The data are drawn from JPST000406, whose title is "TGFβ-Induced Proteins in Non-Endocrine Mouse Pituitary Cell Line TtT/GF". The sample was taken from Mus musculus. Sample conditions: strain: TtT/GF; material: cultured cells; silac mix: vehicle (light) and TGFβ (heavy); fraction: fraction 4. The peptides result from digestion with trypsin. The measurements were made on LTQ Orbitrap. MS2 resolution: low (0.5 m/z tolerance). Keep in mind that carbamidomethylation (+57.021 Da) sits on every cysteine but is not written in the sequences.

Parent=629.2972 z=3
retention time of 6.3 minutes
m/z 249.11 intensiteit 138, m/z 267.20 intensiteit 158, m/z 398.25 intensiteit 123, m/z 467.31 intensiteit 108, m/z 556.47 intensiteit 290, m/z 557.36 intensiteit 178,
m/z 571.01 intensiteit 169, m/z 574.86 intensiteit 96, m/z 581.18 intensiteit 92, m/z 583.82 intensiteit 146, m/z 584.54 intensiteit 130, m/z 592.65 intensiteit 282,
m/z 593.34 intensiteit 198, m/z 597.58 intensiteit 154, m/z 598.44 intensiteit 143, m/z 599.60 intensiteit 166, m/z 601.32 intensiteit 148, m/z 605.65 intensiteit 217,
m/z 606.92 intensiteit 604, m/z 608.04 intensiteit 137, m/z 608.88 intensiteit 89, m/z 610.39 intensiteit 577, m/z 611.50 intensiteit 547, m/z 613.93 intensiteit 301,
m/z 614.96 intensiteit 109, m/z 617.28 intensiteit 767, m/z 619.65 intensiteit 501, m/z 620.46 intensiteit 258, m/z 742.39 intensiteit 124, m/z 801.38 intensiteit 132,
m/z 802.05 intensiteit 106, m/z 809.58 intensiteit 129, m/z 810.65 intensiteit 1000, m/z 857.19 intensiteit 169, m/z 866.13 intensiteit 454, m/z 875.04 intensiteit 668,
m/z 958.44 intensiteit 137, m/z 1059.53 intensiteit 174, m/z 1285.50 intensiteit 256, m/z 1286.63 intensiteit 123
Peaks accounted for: 398.25 is y4 | 742.39 is y7 | 958.44 is y9 | 1059.53 is y10 | 1285.50 is y12 | 810.65 is y15^2 | 875.04 is y16^2 | 583.82 is y16^3 | 267.20 is b2 | 467.31 is b4 | 601.32 is b5 | 801.38 is y15-H2O^2 | 866.13 is y16-H2O^2 | 249.11 is b2-H2O | 1286.63 is y12 M+1
ID: HEAEK[Label:13C(6)]PETSENTETSGK[Label:13C(6)]
Probability: 0.99
Modifications: a heavy SILAC label on K5 and a heavy SILAC label on K17; Theoretical neutral mass: 1884.8740 Da; Precursor mass error: -2.2 ppm; Bonds covered: 8 of 16; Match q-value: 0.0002; Residues the ladder does not order: A3-E4, P6-E7, S9-E10, N11-E13, T14-K17